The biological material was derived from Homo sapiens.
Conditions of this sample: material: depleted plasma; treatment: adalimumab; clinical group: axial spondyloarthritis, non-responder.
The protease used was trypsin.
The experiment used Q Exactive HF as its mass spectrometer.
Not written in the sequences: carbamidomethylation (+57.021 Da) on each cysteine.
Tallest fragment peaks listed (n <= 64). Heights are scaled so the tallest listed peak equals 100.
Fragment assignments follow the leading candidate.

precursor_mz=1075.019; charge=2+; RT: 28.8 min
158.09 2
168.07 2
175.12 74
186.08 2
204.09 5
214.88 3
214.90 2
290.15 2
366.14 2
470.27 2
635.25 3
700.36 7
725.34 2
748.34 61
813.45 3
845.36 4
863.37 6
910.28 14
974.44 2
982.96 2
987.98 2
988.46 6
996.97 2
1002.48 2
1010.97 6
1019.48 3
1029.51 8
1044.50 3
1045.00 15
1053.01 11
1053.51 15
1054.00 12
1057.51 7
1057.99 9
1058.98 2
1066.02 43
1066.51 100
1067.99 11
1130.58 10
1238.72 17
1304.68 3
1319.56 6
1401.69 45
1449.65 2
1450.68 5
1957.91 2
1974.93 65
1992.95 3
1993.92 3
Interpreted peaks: y1 = 175.12 | y2 = 290.15 | y5 = 635.25 | y6 = 748.34 | y7 = 863.37 | y8 = 1019.48 | y12 = 1449.65 | y12++ = 725.34 | y18++ = 1010.97 | b5 = 470.27 | b7 = 700.36 | b8 = 813.45 | b11 = 1130.58 | b13 = 1401.69 | b18 = 1974.93 | b18++ = 987.98 | y1-NH3 = 158.09 | y7-H2O = 845.36 | y11-NH3 = 1319.56 | b18-NH3 = 1957.91 | prec-H2O++ = 1066.02 | prec-NH3++ = 1066.51
Candidates, best first:
1) KGNVATEISTERDLGQCDR: 99%
Mods: only the fixed ones | Elemental formula: C85H145N29O34S | Matched intensity: 73% | Cleavages seen: 10 of 18 | Protein's organism: Homo sapiens